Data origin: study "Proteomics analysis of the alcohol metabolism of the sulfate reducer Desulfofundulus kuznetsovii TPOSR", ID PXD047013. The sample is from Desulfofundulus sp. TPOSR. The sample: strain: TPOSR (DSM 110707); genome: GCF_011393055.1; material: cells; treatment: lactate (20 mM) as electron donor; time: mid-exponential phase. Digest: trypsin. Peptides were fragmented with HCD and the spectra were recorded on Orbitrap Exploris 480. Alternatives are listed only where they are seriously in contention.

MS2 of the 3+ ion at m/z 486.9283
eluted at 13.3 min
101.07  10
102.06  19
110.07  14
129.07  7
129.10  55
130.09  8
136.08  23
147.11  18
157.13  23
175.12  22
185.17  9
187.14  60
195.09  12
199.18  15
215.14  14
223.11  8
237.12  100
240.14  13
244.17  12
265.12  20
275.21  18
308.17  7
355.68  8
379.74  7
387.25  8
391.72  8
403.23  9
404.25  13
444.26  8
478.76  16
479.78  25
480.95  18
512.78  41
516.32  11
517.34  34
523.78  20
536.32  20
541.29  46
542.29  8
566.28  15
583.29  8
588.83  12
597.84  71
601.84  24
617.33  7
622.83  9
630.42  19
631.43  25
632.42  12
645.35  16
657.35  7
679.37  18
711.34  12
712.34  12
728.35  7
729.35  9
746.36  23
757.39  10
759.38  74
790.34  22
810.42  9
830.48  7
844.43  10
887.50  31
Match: TYIGHGGKEIVER
Confidence: 0.99
PTMs: none
Molecular formula: C64H103N19O20
Precursor mass error: +0.3 ppm
Share of listed intensity explained: 38%
Bonds covered: 10 of 12
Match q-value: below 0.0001
Protein: sulfate adenylyltransferase (SAMN02745219_03055, A0A1M6L4S9)
Location: 2-14
Precursor neutral mass: 1457.763 Da
Order taken from the database: G7-K8, V11-E12
Annotated peaks: 102.06 is E immonium, 110.07 is H immonium, 136.08 is Y immonium, 175.12 is y1, 237.12 is a2, 265.12 is b2, 308.17 is internal IGH, 403.23 is y3, 444.26 is y8++, 512.78 is y9++, 516.32 is y4, 541.29 is y10++, 588.83 is y11-H2O++, 597.84 is y11++, 645.35 is y5, 679.37 is y12++, 830.48 is y7, 887.50 is y8